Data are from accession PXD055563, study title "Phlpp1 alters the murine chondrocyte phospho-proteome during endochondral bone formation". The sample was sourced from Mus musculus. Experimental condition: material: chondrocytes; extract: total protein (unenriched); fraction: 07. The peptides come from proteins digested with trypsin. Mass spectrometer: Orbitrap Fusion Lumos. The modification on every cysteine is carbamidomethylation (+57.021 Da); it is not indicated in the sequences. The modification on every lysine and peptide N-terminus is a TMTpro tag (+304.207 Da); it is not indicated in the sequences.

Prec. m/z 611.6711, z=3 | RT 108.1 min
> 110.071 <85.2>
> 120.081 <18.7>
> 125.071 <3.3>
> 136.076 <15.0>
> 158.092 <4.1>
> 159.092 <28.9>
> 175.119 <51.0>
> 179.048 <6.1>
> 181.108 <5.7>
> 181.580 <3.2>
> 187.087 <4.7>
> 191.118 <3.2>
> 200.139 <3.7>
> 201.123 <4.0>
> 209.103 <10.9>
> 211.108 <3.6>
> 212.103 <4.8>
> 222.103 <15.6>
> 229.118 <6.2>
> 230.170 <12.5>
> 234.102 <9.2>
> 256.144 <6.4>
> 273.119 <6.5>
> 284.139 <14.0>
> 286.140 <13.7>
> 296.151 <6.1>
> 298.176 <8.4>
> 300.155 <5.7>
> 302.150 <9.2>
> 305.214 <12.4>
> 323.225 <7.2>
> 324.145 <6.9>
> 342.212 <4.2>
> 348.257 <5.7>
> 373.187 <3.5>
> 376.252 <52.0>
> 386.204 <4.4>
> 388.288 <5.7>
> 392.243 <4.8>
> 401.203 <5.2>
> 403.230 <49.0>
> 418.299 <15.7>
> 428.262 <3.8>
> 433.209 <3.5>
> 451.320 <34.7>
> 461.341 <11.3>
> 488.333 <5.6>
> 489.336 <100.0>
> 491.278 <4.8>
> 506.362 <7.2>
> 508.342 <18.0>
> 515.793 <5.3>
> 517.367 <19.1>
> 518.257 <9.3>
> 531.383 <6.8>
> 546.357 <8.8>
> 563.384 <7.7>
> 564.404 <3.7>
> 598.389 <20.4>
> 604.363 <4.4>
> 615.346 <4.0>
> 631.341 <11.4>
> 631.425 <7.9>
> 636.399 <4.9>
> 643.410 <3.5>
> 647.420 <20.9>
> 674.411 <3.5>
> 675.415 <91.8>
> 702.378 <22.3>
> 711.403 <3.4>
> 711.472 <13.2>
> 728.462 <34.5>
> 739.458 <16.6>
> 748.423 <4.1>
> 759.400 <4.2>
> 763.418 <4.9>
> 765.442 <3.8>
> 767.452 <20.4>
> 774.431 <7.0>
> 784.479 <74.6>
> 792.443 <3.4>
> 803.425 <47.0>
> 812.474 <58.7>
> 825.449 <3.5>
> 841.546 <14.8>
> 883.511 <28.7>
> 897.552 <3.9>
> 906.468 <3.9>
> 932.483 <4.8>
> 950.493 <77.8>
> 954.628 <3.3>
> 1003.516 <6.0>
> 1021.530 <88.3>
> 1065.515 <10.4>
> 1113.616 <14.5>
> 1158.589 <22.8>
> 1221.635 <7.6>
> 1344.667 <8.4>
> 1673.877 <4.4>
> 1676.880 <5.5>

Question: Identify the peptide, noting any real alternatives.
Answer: AIWHAFTALDLDR
Estimated confidence: 99%

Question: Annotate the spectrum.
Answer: Imm-H = 110.071 | Imm-F = 120.081 | y1-NH3 = 158.092 | Imm-W = 159.092 | y1 = 175.119 | int(HA-CO) = 181.108 | int(LD-CO) = 201.123 | int(HA) = 209.103 | int(LD) = 229.118 | y2-NH3 = 273.119 | int(WH-CO) = 296.151 | int(ALD) = 300.155 | tag ion = 305.214 | int(WH) = 324.145 | a1 = 348.257 | b1 = 376.252 | y3-NH3 = 386.204 | int(TALD) = 401.203 | y3 = 403.230 | a2 = 461.341 | b2 = 489.336 | b6(2+) = 515.793 | y4 = 518.257 | y5 = 631.341 | a3 = 647.420 | b3 = 675.415 | y6 = 702.378 | a4 = 784.479 | y7 = 803.425 | b4 = 812.474 | b5 = 883.511 | y8-H2O = 932.483 | y8 = 950.493 | y9-H2O = 1003.516 | y9 = 1021.530 | b7-H2O = 1113.616 | y10 = 1158.589 | y11 = 1344.667

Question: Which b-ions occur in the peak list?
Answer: b1, b2, b3, b4, b5 and b6.